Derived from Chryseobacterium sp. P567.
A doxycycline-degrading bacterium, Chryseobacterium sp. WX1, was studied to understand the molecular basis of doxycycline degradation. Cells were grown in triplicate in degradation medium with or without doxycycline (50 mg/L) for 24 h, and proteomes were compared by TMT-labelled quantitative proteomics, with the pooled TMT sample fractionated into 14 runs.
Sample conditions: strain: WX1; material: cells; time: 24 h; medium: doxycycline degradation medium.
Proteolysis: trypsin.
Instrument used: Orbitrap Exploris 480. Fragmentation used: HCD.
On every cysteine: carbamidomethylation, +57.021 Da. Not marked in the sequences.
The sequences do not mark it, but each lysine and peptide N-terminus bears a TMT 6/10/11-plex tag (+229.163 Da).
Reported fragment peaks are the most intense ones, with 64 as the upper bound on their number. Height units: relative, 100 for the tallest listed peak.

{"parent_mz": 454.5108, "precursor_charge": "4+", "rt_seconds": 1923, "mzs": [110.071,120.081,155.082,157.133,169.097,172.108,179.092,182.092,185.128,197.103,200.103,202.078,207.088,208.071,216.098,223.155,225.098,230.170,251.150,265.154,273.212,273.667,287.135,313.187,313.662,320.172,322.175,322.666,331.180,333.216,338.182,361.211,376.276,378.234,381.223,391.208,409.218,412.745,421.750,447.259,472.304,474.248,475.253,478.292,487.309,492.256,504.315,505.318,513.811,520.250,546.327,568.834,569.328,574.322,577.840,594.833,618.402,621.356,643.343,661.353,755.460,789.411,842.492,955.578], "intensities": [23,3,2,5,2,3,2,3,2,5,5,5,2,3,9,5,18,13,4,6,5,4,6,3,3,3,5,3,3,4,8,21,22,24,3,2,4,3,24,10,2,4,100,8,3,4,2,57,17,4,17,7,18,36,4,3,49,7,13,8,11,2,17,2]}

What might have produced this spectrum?
MNVSQAISHIEK [firm, 99%]

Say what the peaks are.
ion	m/z
y1	376.28
y2	505.32
y3	618.40
y4	755.46
y4^2	378.23
y5	842.49
y5^2	421.75
y6	955.58
y6^2	478.29
y7^2	513.81
y8^2	577.84
y9^2	621.36
b1	361.21
b2	475.25
b3	574.32
b4	661.35
b5	789.41
y2-H2O	487.31
y5-H2O^2	412.75
y8-H2O^2	568.83
y8-NH3^2	569.33
b4-H2O	643.34
a1	333.22
a2	447.26
a3	546.33
AI-CO internal	157.13
QA-CO internal	172.11
AI internal	185.13
SH-CO internal	197.10
QA internal	200.10
SH-H2O internal	207.09
SQ internal	216.10
HI-CO internal	223.16
SH internal	225.10
HI internal	251.15
SQA internal	287.14
QAI internal	313.19
ISH-H2O internal	320.17
ISH internal	338.18
AISH internal	409.22
immonium H	110.07
cleaved tag	230.17

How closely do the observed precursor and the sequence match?
We calculate m/z 454.5104, so the error is +0.8 ppm.

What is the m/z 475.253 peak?
The peak at m/z 475.253 is assigned to b2, which represents the first 2 residues (MN), charge 1+.

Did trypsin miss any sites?
None were missed.

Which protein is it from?
Acyl-ACP--UDP-N-acetylglucosamine O-acyltransferase (AOB46_17845, A0A0N0ZTQ8, Chryseobacterium indologenes), residues 220 to 231; number of other genes with the same peptide: 1.